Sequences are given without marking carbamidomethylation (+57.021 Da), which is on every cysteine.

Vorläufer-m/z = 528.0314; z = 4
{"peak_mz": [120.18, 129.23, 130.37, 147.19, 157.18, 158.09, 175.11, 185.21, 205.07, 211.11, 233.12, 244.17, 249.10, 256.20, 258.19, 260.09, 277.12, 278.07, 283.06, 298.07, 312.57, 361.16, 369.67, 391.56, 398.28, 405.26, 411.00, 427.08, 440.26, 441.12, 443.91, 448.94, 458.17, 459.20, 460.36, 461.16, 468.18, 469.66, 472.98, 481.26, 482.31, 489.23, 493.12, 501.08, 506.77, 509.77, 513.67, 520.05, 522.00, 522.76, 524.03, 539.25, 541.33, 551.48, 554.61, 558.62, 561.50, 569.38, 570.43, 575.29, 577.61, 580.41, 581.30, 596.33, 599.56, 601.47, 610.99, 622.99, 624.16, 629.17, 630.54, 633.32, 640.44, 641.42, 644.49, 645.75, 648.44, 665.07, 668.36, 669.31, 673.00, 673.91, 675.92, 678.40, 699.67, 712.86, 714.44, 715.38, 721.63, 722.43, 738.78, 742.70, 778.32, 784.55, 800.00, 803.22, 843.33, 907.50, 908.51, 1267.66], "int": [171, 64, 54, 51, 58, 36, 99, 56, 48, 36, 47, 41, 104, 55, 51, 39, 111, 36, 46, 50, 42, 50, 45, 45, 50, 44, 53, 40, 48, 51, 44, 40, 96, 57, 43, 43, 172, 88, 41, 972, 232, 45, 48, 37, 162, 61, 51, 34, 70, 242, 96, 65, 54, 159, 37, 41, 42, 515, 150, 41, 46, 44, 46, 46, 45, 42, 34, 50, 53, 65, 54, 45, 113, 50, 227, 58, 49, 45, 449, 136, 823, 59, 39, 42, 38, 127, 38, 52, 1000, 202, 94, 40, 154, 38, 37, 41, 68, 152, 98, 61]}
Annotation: 175.11 (y1), 458.17 (y8 2+), 522.76 (y9 2+), 644.49 (y12 2+), 673.00 (y13 2+), 721.63 (y14 2+), 481.26 (y14 3+), 256.20 (b2), 468.18 (b4), 569.38 (b5), 668.36 (b6), 648.44 (b13 2+), 570.43 (b5 13C), 669.31 (b6 13C)
First choice: RVPDTVPGGADETEVAALRR (firm)
Modifications: none
Monoisotopic mass: 2108.0974 Da
Precursor error: -0.4 ppm
Intensity explained: 48%

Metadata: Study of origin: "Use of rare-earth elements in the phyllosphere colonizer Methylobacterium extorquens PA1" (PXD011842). Species of origin: Methylorubrum extorquens PA1. Sample conditions: strain: PA1; material: bacterial cells. The enzyme used for digestion was trypsin. Recorded with HCD fragmentation (instrument: Orbitrap Fusion). The fragment scans are low resolution (about ±0.5 m/z).